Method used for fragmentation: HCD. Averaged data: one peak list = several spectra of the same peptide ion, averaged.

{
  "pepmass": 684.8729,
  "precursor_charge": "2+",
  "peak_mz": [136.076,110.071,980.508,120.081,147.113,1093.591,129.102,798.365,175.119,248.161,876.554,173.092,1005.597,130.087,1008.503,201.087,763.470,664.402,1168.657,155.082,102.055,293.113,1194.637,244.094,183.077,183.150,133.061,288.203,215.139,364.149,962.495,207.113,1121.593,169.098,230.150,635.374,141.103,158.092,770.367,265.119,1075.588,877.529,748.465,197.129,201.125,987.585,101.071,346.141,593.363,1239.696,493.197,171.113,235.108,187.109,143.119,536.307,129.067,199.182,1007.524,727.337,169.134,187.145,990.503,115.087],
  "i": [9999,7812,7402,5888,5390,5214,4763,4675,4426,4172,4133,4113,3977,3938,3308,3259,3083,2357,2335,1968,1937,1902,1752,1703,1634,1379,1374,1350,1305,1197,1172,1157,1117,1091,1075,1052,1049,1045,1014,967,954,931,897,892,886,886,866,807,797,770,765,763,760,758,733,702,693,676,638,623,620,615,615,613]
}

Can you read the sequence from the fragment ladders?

Taking the precursor at m/z 684.8729 with its charge of 2+, we get a neutral mass of 1367.731 Da.

Start at 19.018 (water plus a proton) and follow the y series from the C-terminus:
y1 169.098: +150.080 = K with the terminal +21.98
y ion 593.363: +424.265 = a stretch that the mass alone does not identify
y ion 664.402: +71.039 = A
y ion 763.470: +99.068 = V
y ion 876.554: +113.084 = L/I
y ion 1005.597: +129.043 = E
y ion 1168.657: +163.060 = Y
y ion 1239.696: +71.039 = A
Remaining mass between the last y ion and MH+: 129.04 = E

Reading from the N-terminal end, the b series starts at a proton (1.007):
b2 201.087: +200.080 = a mass that would fit A + E, or C + P
b3 364.149: +163.062 = Y
b4 493.197: +129.048 = E

From these steps alone: EAYELVA[424.265 Da]K-(na). Leu and Ile weigh the same, so both are written L.

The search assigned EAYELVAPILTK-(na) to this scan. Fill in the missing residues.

The gap of 424.265 is PILT, calculated 424.269.
Peptide mass: 1367.731 Da (calculated).

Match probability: 99%
Identified fragments: 169.10 y1, 593.36 y5, 664.40 y6, 763.47 y7, 876.55 y8, 1005.60 y9, 1168.66 y10, 1239.70 y11, 201.09 b2, 364.15 b3, 493.20 b4, 987.59 y9-H2O, 183.08 b2-H2O, 346.14 b3-H2O, 102.06 a1, 173.09 a2, 136.08 Imm-Y